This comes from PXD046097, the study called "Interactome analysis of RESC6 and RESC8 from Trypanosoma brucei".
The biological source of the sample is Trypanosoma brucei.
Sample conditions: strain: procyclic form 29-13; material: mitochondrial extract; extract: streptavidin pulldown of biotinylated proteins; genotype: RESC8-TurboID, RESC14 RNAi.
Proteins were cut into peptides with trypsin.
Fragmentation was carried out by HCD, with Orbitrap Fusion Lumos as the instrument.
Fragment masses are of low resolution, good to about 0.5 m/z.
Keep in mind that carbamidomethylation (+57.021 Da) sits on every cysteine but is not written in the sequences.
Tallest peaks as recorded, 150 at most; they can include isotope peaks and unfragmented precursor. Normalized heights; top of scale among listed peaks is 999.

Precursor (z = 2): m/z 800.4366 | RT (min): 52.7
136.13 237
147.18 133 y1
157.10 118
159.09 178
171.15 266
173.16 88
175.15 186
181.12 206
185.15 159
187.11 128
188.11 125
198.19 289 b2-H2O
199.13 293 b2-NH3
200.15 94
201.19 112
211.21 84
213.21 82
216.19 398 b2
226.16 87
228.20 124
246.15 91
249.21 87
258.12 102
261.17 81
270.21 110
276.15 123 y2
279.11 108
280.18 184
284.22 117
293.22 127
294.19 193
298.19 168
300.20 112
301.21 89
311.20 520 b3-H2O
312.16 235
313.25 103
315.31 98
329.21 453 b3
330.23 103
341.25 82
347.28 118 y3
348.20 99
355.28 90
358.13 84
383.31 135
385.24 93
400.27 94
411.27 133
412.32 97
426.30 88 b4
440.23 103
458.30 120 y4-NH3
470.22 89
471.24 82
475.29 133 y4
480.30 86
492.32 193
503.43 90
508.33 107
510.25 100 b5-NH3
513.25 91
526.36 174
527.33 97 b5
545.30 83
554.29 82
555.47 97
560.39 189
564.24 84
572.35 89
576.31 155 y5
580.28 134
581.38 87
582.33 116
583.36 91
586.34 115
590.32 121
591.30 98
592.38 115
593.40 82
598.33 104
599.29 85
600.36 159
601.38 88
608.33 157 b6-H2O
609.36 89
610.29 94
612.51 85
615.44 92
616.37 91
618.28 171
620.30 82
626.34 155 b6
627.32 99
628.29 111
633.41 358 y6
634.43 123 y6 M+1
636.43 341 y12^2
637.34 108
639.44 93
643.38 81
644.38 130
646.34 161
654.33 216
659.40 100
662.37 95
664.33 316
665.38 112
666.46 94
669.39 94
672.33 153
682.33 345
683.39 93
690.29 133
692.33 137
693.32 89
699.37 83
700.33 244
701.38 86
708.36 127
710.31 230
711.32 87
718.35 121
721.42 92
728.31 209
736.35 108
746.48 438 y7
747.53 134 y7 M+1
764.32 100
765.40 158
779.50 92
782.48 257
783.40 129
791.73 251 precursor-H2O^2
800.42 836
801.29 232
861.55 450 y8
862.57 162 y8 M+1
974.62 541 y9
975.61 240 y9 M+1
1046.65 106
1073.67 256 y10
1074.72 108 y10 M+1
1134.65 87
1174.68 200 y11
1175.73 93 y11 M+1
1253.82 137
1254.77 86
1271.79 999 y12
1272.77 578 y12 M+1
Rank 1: QSLPTVIDLGTQAEK
Assignment confidence: 0.99
Lower-ranked matches: none found
Modifications: none
Chemical formula: C69H118N18O25
Mass error: +4.4 ppm
Intensity explained: 36%
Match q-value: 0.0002
Protein match: Adenylate kinase (Tb11.02.0990, Q386G1)
Precursor neutral mass: 1598.859 Da